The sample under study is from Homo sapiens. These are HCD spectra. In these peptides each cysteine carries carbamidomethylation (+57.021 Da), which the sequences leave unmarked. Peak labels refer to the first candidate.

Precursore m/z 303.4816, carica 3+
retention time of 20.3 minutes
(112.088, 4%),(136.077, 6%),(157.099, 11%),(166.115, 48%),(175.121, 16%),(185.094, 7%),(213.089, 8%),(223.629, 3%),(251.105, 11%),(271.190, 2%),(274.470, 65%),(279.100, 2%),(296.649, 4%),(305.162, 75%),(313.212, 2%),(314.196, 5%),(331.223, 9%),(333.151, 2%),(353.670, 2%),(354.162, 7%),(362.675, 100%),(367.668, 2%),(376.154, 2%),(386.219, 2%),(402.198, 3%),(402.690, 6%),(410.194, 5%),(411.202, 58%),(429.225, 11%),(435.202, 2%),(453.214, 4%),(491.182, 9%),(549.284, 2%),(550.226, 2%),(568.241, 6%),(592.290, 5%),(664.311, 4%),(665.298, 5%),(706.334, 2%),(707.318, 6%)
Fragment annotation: {"175.12": "y1", "331.22": "y2", "166.12": "y2 2+", "223.63": "y3 2+", "305.16": "y4 2+", "362.68": "y5 2+", "411.20": "y6 2+", "274.47": "y6 3+", "185.09": "b2", "313.21": "y2-H2O", "314.20": "y2-NH3", "429.23": "y3-NH3", "592.29": "y4-NH3", "296.65": "y4-NH3 2+", "706.33": "y5-H2O", "707.32": "y5-NH3", "353.67": "y5-H2O 2+", "354.16": "y5-NH3 2+", "402.20": "y6-H2O 2+", "402.69": "y6-NH3 2+", "157.10": "a2", "213.09": "internal PD", "251.11": "internal DY-CO", "279.10": "internal DY", "376.15": "internal PDY", "435.20": "internal YDR", "491.18": "internal PDYD", "550.23": "internal DYDR", "112.09": "imm(R-NH3)", "136.08": "imm(Y)"}
Candidates, best first:
1) SPDYDRR (99%)
Molecular formula: C37H57N13O14; Precursor error: +9.0 ppm; Share of listed intensity explained: 94%; Protein match: Phosphatase and actin regulator 2 (PHACTR2, O75167); Residues: 585-591; Observed mass: 907.423 Da